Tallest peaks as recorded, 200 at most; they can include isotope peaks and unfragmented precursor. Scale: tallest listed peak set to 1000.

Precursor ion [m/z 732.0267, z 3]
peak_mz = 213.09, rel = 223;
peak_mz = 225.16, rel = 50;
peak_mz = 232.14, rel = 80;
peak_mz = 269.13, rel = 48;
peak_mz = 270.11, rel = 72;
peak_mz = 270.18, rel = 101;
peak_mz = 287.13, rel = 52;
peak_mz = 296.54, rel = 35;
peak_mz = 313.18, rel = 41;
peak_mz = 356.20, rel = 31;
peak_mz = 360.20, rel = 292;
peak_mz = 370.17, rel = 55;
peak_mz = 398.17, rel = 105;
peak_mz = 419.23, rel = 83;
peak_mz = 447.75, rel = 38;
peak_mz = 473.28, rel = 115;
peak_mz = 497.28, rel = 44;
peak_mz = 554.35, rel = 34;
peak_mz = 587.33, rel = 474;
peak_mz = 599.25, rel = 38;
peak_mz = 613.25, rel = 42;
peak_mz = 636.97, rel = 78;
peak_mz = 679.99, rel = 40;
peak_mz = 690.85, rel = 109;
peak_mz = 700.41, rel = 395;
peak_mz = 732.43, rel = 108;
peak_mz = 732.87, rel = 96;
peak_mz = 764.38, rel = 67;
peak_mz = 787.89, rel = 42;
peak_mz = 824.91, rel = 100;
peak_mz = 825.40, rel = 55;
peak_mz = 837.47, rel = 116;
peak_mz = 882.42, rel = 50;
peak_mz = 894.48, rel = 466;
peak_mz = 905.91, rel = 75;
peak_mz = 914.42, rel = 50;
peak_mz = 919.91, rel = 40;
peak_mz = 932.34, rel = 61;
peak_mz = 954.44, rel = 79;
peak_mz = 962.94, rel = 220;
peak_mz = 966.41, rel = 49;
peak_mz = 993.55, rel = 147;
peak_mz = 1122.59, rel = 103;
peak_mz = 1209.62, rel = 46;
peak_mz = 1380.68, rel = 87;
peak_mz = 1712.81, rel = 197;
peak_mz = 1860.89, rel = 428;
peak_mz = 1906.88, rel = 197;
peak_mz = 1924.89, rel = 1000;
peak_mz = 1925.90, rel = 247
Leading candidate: VGLPDGQM[Oxidation]GNSEVGHLNLGAGR (secure)
PTMs: oxidation on M8
Elemental formula: C90H148N30O32S
Theoretical neutral mass: 2193.0597 Da
Precursor error: -0.6 ppm
Backbone bonds with an ion: 16 of 21
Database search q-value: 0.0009
Neutral mass: 2193.058 Da
Order not fixed by the main ion series: V1-G2, G6-Q7, G9-N10, G19-A20, G21-R22
Identified fragments:
* 213.09 = internal PD
* 232.14 = y2
* 270.11 = internal PDG
* 270.18 = b3
* 360.20 = y4
* 398.17 = internal PDGQ
* 419.23 = y8++
* 447.75 = y9++
* 473.28 = y5
* 497.28 = y10++
* 587.33 = y6
* 679.99 = y20+++
* 690.85 = y14++
* 700.41 = y7
* 764.38 = y15++
* 837.47 = y8
* 882.42 = y18-CH4SO++
* 894.48 = y9
* 905.91 = y18-NH3++
* 914.42 = y18++
* 954.44 = y19-NH3++
* 962.94 = y19++
* 993.55 = y10
* 1122.59 = y11
* 1209.62 = y12
* 1380.68 = y14
* 1712.81 = y17
* 1860.89 = y19-CH4SO
* 1906.88 = y19-H2O
* 1924.89 = y19
* 1925.90 = y19 isotope

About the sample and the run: The study covers Synechococcus sp. and Picosynechococcus sp. PCC 7002. Conditions of this sample: strain: PCC 7002; material: cells; medium: A+ medium, 37 °C, continuous light; treatment: biotin-phenol 2.5 mM 30 min then H2O2 10 mM 1 min (APEX2 labelling); extract: streptavidin enrichment of biotinylated proteins, on-bead trypsin digest. Digested with trypsin. Analysis was carried out on Q Exactive HF-X. Peaks come from MaxQuant's processed lists, in which most multiply charged fragments are given as 1+.